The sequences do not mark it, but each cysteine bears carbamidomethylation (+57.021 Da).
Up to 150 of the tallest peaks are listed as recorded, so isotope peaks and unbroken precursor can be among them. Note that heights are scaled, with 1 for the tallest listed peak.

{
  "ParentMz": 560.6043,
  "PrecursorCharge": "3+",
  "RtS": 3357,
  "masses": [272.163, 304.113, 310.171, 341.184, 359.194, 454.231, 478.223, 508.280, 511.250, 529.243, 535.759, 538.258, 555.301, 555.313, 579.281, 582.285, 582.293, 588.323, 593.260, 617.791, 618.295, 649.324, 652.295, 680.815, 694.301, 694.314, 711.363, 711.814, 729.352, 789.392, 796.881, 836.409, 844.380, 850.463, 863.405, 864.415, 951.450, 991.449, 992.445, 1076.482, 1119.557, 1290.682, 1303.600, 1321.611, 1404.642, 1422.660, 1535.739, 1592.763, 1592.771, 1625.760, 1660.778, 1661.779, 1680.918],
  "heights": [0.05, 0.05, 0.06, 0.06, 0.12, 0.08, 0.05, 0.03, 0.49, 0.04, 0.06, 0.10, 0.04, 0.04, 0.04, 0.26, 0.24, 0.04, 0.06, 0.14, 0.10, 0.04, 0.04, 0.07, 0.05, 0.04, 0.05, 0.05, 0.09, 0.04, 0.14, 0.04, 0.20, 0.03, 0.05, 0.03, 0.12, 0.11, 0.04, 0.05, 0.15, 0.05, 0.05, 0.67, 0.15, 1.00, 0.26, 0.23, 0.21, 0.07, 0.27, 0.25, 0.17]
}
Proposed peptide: SGLTSDKFDFAGGSYK - confident
Modified residues: none; Formula: C75H110N18O26; Theoretical neutral mass: 1678.7839 Da; Share of listed intensity explained: 68%; Cleavages seen: 13 of 15
Fragment matches: 272.163 (internal GLT), 304.113 (internal TSD), 310.171 (y2), 341.184 (b4-H2O), 359.194 (b4), 454.231 (y4), 511.250 (y5), 582.285 (y6), 617.791 (y11^2+), 618.295 (y11^2+ 13C), 652.295 (y12-H2O^2+), 729.352 (y7), 796.881 (y15^2+), 836.409 (b8), 844.380 (y8), 951.450 (b9), 991.449 (y9), 992.445 (y9 13C), 1119.557 (y10), 1303.600 (y12-H2O), 1321.611 (y12), 1404.642 (y13-H2O), 1422.660 (y13), 1535.739 (y14), 1592.763 (y15)

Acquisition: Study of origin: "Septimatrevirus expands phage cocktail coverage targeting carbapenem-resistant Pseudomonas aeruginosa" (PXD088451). Proteins were cut into peptides with trypsin. Measured on timsTOF HT.